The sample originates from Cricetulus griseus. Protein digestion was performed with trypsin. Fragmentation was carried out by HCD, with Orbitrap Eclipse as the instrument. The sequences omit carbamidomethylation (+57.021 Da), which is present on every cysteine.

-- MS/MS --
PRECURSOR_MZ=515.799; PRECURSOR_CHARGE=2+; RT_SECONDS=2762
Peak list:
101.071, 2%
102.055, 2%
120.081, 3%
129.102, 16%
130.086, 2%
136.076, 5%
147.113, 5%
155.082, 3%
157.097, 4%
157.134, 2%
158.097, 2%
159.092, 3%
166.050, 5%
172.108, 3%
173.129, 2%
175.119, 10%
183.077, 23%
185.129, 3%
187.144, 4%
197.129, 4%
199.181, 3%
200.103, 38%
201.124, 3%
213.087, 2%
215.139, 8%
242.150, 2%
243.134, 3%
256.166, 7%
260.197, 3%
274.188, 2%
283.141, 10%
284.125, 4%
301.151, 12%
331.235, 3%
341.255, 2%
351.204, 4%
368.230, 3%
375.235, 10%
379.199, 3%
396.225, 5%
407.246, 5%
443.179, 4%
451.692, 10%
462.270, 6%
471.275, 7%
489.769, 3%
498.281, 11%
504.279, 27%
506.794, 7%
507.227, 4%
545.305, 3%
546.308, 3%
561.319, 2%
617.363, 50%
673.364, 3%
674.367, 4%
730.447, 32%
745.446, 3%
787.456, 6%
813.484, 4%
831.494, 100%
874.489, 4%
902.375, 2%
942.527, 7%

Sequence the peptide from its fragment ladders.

From precursor m/z 515.799 and charge 2+, the neutral mass comes to 1029.583 Da.

y series, reading in from the C-terminus, initial value water plus a proton (19.018):
y1 175.119: +156.101 = R
y2 274.188: +99.069 = V
y3 375.235: +101.047 = T
y4 504.279: +129.044 = E
y5 617.363: +113.084 = L/I
y6 730.447: +113.084 = L/I
y7 831.494: +101.047 = T
Delta (MH+ - last y): 199.10 = a mass that would fit A + Q

Starting from a proton (1.007), the b series reads from the N-terminus:
b2 200.103: +199.096 = a mass that would fit A + Q
b3 301.151: +101.048 = T

From these steps alone: [199.096]TLLETVR. Leu and Ile weigh the same, so both are written L.

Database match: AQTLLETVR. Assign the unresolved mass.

The gap of 199.096 is AQ, calculated 199.096.
The whole peptide comes to 1029.582 Da, against 1029.583 measured.

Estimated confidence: confident, 99%
Annotation:
| m/z | ion |
|---|---|
| 101.071 | immonium Q |
| 102.055 | immonium E |
| 172.108 | a2+ |
| 173.129 | TV-CO internal |
| 175.119 | y1+ |
| 183.077 | b2-NH3+ |
| 187.144 | TL-CO internal |
| 197.129 | TL-H2O internal |
| 200.103 | b2+ |
| 201.124 | TV internal |
| 215.139 | TL internal |
| 243.134 | LE internal |
| 274.188 | y2+ |
| 283.141 | b3-H2O+ |
| 284.125 | b3-NH3+ |
| 301.151 | b3+ |
| 375.235 | y3+ |
| 396.225 | b4-H2O+ |
| 407.246 | y7-H2O++ |
| 471.275 | y8-H2O++ |
| 504.279 | y4+ |
| 506.794 | precursor-H2O++ |
| 617.363 | y5+ |
| 730.447 | y6+ |
| 813.484 | y7-H2O+ |
| 831.494 | y7+ |
| 942.527 | y8-NH3+ |